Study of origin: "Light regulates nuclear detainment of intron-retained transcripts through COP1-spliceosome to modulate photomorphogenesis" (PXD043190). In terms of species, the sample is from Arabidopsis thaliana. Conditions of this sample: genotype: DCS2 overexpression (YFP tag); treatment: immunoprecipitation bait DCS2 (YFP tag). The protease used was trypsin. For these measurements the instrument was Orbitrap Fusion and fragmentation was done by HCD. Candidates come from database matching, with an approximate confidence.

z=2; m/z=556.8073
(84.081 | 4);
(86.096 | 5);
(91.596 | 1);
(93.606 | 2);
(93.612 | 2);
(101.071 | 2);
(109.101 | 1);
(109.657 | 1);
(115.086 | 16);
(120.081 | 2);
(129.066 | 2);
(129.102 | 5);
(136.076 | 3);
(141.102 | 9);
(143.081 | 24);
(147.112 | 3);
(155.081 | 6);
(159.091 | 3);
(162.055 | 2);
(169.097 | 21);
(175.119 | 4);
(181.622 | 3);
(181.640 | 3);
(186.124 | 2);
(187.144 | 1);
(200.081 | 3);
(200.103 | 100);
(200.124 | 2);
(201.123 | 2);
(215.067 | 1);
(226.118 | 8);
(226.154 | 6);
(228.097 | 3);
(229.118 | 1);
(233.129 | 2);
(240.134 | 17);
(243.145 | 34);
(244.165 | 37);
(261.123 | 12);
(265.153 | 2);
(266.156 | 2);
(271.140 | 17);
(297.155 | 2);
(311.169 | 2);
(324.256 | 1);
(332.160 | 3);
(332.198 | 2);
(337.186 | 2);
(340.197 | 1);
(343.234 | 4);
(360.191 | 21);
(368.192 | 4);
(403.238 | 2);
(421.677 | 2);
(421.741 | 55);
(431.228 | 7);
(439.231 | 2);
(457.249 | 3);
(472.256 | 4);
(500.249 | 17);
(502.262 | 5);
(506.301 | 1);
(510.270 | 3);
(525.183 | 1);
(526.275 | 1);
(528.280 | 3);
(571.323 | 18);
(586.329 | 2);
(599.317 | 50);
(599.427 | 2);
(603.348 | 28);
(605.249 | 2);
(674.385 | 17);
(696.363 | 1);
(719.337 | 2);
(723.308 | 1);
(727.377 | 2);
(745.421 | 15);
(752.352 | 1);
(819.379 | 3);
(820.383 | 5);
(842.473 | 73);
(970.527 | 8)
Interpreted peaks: 147.112 (y1+ +K), 244.165 (y2+ +P), 343.234 (y3+ +V), 506.301 (y4+ +Y), 603.348 (y5+ +P), 674.385 (y6+ +A), 745.421 (y7+ +A), 842.473 (y8+ +P), 421.741 (y8++), 970.527 (y10+ +GA), 143.081 (b2+ +AA), 200.103 (b3+ +G), 271.140 (b4+ +A), 368.192 (b5+ +P), 439.231 (b6+ +A), 510.270 (b7+ +A), 129.102 (y1-H2O+), 226.154 (y2-H2O+), 115.086 (a2+), 243.145 (a4+), 340.197 (a5+), 101.071 (internal AG-CO), 129.066 (internal AG), 141.102 (internal AP-CO), 169.097 (internal AP), 226.118 (internal GAP), 233.129 (internal PY-CO), 240.134 (internal APA), 261.123 (internal PY), 297.155 (internal AGAP), 311.169 (internal APAA), 332.160 (internal APY), 337.186 (internal PAAP), 360.191 (internal PYV), 431.228 (internal APYV), 500.249 (internal PAAPY), 599.317 (internal PAAPYV), 84.081 (imm. K-NH3), 136.076 (imm. Y)
Candidate: AAGAPAAPYVPK [99%]
Elemental formula: C52H81N13O14; Observed mass: 1111.600 Da; Peptide ends: one end was not made by the enzyme